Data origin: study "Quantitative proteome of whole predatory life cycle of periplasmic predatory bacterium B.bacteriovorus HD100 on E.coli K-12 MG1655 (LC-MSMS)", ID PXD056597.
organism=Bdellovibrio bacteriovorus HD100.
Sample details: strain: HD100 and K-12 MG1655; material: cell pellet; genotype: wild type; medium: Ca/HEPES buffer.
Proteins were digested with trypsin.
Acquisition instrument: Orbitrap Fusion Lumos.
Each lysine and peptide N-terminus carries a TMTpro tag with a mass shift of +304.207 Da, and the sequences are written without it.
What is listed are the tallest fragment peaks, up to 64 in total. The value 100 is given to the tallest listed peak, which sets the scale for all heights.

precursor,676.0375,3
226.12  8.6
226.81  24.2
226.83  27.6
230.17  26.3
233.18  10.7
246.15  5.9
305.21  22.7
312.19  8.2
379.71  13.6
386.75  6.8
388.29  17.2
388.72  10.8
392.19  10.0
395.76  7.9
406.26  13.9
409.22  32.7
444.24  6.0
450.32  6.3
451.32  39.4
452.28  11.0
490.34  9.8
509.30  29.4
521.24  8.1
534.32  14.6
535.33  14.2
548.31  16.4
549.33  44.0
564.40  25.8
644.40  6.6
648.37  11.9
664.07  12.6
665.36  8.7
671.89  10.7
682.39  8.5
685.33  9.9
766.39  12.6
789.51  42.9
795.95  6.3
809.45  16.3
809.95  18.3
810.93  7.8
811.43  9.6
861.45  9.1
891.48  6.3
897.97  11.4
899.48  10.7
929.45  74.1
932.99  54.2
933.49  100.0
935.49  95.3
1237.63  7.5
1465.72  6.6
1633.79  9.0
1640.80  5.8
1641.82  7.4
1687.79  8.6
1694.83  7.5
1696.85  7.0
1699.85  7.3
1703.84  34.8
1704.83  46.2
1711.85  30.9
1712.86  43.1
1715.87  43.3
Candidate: TQMKPFFEYAR
Conf.: 99%
Formula: C82[13C]14H146N18[15N]4O23S; Monoisotopic mass: 2025.1003 Da; Bond coverage: 7 of 10; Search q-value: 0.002; Source protein: HD-GYP domain-containing protein (Bd1822, Q6MM25); Position in protein: 199-209; Organism: Bdellovibrio bacteriovorus; Residues whose order the peaks leave open: P5-F6, F7-E8, A10-R11
Identified fragments: 246.15: y2 | 305.21: tag ion | 392.19: y3-NH3 | 406.26: b1 | 409.22: y3 | 521.24: y4-NH3 | 534.32: b2 | 549.33: b4 2+ | 665.36: b3 | 685.33: y5 | 809.45: b8 2+ | 809.95: b8 2+ isotope | 810.93: y10 2+ | 811.43: y10 2+ isotope | 929.45: y7